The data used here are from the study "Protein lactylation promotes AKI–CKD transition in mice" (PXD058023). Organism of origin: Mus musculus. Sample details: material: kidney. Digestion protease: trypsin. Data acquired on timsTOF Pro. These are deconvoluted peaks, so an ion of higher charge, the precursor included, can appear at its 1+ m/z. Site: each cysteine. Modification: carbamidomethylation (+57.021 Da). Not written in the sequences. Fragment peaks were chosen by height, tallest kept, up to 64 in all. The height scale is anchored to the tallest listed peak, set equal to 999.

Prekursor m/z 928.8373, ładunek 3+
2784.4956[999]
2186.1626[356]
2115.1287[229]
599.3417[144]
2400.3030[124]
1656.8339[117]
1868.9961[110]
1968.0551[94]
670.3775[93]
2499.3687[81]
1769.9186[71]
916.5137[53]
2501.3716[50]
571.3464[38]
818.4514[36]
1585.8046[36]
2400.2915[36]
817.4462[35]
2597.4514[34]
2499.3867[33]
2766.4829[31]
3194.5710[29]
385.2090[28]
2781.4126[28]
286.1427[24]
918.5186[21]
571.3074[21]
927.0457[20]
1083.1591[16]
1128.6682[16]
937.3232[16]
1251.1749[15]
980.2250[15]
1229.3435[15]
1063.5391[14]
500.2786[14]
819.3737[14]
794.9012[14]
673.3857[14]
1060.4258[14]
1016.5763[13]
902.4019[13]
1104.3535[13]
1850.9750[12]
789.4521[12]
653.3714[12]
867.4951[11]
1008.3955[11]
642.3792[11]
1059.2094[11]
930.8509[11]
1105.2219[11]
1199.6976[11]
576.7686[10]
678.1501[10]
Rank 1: GEVVK[hydroxyisobutyryl]AFVVLAPEFLSHDRDQLTK
Reliability: 40%
Ions assigned:
b3	286.1427
b4	385.2090
a5	571.3464
b5	599.3417
a6	642.3792
b6	670.3775
a7	789.4521
b7	817.4462
b7 iso1	818.4514
b8	916.5137
b10	1128.6682
b11	1199.6976
y13	1585.8046
y14	1656.8339
y15	1769.9186
y16-H2O	1850.9750
y16	1868.9961
y17	1968.0551
y18	2115.1287
y19	2186.1626
y20	2400.2915
y21	2499.3687
prec	2784.4956